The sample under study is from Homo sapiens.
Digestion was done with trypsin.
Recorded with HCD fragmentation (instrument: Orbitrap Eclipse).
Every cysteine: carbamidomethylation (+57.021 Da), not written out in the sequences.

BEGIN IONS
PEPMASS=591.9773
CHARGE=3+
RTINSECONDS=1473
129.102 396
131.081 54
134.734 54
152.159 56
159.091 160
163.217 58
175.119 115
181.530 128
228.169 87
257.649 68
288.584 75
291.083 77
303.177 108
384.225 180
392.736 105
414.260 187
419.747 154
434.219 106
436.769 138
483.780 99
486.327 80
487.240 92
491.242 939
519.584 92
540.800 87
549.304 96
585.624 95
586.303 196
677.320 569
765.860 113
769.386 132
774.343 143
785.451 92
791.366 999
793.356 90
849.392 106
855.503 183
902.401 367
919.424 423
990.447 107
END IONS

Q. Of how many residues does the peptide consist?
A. The peptide is 15 residues long.

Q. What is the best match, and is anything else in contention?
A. KVKLSNNAQNWGMQR (firm, 99%)

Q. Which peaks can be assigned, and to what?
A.
m/z 175.119: y1
m/z 303.177: y2
m/z 434.219: y3
m/z 491.242: y4
m/z 677.320: y5
m/z 791.366: y6
m/z 919.424: y7
m/z 990.447: y8
m/z 228.169: b2
m/z 392.736: b7^2
m/z 855.503: b8
m/z 549.304: b10^2
m/z 774.343: y6-NH3
m/z 902.401: y7-NH3
m/z 384.225: b7-NH3^2
m/z 419.747: b8-NH3^2
m/z 483.780: b9-NH3^2
m/z 540.800: b10-NH3^2
m/z 586.303: precursor-NH3^3
m/z 159.091: W immonium